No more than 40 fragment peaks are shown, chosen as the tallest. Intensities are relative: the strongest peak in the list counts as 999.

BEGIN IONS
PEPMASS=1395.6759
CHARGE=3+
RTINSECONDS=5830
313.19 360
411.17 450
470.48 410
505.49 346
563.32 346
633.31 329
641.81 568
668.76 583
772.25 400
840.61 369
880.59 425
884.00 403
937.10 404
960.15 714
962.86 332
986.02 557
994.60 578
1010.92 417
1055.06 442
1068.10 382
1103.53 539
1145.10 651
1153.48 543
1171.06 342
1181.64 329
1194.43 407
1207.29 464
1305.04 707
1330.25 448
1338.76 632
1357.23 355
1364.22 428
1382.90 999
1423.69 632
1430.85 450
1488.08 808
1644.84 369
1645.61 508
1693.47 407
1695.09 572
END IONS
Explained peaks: no assignments
Best candidate: not identified
Neutral mass: 4184.006 Da

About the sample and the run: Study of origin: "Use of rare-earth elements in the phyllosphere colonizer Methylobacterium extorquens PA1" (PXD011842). The sample was prepared from Methylorubrum extorquens PA1. Recorded for this sample: strain: PA1; material: bacterial cells. The digest was prepared with trypsin. Precursors were fragmented using HCD; instrument: Orbitrap Fusion. Low-resolution MS/MS; allow 0.5 m/z on fragment masses.